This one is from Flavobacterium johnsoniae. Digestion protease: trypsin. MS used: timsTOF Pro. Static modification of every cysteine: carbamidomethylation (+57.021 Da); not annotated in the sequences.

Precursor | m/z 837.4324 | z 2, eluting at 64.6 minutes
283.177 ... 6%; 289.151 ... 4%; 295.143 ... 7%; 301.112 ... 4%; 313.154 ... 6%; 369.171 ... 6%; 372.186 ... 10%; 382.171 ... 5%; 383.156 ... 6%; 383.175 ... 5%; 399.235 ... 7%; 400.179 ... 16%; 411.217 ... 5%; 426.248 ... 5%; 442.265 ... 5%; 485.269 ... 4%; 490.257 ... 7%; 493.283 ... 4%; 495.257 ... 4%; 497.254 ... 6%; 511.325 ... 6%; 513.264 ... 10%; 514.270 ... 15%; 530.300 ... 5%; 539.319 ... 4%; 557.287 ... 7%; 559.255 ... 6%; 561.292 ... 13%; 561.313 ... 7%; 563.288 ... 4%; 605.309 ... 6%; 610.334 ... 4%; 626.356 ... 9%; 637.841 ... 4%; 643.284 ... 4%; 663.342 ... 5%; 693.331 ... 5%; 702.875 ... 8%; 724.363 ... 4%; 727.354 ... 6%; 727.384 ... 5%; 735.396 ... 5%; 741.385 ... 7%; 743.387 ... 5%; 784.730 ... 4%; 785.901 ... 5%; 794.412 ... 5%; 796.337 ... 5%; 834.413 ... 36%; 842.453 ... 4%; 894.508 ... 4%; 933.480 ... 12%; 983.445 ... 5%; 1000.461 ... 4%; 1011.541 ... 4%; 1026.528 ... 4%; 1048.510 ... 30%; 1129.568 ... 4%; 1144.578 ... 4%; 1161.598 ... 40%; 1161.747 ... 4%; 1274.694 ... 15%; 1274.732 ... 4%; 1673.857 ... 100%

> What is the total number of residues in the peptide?
A total of 16 residues.

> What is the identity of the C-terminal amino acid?
Residue: lysine (K).

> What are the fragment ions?
- 490.257: y5
- 561.292: y6 +A
- 834.413: y8 +CL
- 933.480: y9 +V
- 1048.510: y10 +D
- 1161.598: y11 +L
- 1274.694: y12 +I
- 637.841: y12++
- 400.179: b4
- 513.264: b5 +I
- 626.356: b6 +L
- 741.385: b7 +D
- 1000.461: b9 +VC
- 1144.578: y11-NH3
- 382.171: b4-H2O
- 383.156: b4-NH3
- 495.257: b5-H2O
- 724.363: b7-NH3
- 983.445: b9-NH3
- 372.186: a4
- 485.269: a5
- 1673.857: p
- 442.265: int. SQIL
- 539.319: int. PSQIL

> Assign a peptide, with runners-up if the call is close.
SPSQILDVCLAANSAK
ID confidence: 99%
Competing matches: none close

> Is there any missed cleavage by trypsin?
No.

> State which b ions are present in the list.
b4, b5, b6, b7 and b9.

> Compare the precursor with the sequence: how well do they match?
Theoretical m/z 837.4300; mass error +2.9 ppm.

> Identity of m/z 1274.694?
m/z 1274.694 corresponds to y12, i.e. the last 12 residues (ILDVCLAANSAK), charge 1+.